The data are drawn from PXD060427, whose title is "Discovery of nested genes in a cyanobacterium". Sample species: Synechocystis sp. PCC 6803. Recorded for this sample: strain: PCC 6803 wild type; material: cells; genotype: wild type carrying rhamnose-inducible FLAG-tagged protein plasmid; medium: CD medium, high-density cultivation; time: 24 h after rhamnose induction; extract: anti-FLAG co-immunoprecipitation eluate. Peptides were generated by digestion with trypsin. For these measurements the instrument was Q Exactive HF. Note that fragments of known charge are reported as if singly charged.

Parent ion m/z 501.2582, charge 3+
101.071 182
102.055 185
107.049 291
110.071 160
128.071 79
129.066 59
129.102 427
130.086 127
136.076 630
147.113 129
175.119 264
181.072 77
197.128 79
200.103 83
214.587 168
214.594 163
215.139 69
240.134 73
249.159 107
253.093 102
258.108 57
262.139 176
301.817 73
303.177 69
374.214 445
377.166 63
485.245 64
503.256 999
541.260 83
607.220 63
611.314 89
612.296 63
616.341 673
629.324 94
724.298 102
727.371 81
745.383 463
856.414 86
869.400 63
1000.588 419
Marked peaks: a1 = 101.071 | imm. E = 102.055 | y1 = 175.119 | internal AQ = 200.103 | b2-NH3 = 240.134 | internal QE = 258.108 | y2 = 303.177 | y3 = 374.214 | y4-H2O = 485.245 | y4 = 503.256 | b5-NH3 = 541.260 | b6-H2O = 611.314 | b6-NH3 = 612.296 | y5 = 616.341 | b6 = 629.324 | y6-H2O = 727.371 | y6 = 745.383 | y7-NH3 = 856.414 | b8-NH3 = 869.400
Ranking:
  QKETAAQEIEAQR [firm, 99%]
Modifications: none | Formula: C61H104N20O24 | Monoisotopic mass: 1500.7532 Da | Mass error: -0.3 ppm | Precursor neutral mass: 1500.753 Da | Stretches of unproven order: Q1-A6